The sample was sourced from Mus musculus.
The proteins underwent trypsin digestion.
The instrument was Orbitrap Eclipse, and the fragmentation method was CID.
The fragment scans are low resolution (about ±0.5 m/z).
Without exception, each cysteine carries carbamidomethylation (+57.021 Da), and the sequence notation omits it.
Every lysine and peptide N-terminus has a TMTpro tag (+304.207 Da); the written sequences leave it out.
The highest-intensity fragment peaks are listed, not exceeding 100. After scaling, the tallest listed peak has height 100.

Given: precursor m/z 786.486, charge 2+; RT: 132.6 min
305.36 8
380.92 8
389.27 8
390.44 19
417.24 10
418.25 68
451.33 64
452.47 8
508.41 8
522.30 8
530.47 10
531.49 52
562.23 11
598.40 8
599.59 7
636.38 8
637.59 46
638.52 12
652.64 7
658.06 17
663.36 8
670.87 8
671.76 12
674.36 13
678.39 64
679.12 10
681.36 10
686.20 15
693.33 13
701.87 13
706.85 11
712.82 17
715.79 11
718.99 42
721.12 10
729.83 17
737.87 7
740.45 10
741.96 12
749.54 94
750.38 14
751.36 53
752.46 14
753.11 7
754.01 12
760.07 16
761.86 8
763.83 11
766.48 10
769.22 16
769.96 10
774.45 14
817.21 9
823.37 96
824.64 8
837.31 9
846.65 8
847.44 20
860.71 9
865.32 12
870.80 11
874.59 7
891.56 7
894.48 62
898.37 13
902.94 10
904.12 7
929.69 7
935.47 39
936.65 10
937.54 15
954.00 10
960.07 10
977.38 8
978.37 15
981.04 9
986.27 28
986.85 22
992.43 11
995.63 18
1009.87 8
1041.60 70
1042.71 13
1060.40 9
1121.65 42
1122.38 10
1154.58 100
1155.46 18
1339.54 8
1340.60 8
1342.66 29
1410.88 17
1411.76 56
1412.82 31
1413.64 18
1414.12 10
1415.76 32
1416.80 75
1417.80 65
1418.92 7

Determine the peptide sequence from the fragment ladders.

Precursor record: m/z 786.486 | charge 2+ | neutral mass 1570.957 Da.

The y series goes from the C-terminus, and its starting value is water plus a proton (19.018):
y1 451.33: +432.31 = K(+304.21)
y2 637.59: +186.26 = W
y3 823.37: +185.78 = W
y4 894.48: +71.11 = A
y5 1041.60: +147.12 = F
y6 1154.58: +112.98 = L/I
MH+ minus the last y ion: 417.38 = L/I with the terminal +304.21

b ions, from the N-terminus, starting at a proton (1.007):
b1 418.25: +417.24 = L/I with the terminal +304.21
b2 531.49: +113.24 = L/I
b3 678.39: +146.90 = F
b4 749.54: +71.15 = A
b5 935.47: +185.93 = W
b6 1121.65: +186.18 = W
MH+ - H2O - last b ion: 432.30 = K(+304.21)

Result: IIFAWWK, 1570.952 Da (calculated). Caveat: nothing in these steps tells L from I.

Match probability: 99%
Annotated peaks: 451.33 -> y(1), 637.59 -> y(2), 823.37 -> y(3), 894.48 -> y(4), 1041.60 -> y(5), 1154.58 -> y(6), 418.25 -> b(1), 531.49 -> b(2), 678.39 -> b(3), 749.54 -> b(4), 935.47 -> b(5), 1121.65 -> b(6), 452.47 -> y(1) 13C, 638.52 -> y(2) 13C, 750.38 -> b(4) 13C, 936.65 -> b(5) 13C, 1042.71 -> y(5) 13C, 1155.46 -> y(6) 13C